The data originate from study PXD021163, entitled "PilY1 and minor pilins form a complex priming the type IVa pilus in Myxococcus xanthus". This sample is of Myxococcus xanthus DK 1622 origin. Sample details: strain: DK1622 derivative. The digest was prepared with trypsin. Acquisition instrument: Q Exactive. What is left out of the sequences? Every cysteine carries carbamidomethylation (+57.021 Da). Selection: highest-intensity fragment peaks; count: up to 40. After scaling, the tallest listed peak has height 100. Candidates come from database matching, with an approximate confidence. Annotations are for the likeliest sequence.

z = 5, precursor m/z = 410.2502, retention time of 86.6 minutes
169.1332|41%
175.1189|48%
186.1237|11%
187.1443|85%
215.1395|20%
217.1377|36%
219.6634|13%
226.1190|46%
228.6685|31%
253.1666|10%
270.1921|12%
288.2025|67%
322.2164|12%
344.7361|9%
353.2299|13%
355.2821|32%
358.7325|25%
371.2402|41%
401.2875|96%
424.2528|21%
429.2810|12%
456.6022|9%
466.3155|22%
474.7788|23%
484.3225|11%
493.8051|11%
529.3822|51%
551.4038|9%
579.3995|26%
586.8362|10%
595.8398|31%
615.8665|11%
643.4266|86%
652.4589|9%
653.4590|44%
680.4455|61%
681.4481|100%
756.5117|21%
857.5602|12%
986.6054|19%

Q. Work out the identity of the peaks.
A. 175.1189 -> y1 +R; 288.2025 -> y2 +I; 401.2875 -> y3 +L; 529.3822 -> y4 +K; 643.4266 -> y5 +N; 322.2164 -> y5^2+; 756.5117 -> y6 +I; 857.5602 -> y7 +T; 429.2810 -> y7^2+; 986.6054 -> y8 +E; 493.8051 -> y8^2+; 615.8665 -> y10^2+ +MI; 456.6022 -> y11^3+ +H; 215.1395 -> b2 +TI; 371.2402 -> b3 +R; 186.1237 -> b3^2+; 484.3225 -> b4 +I; 680.4455 -> b6 +PV; 474.7788 -> b8^2+ +HM; 595.8398 -> b10^2+ +IE; 270.1921 -> y2-18; 353.2299 -> b3-18; 466.3155 -> b4-18; 586.8362 -> b10-18^2+; 187.1443 -> a2

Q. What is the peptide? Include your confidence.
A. TIRIPVHMIETINKLIR
ID confidence: near certain, 99%

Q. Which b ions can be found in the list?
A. b2, b3, b4, b6, b8 and b10.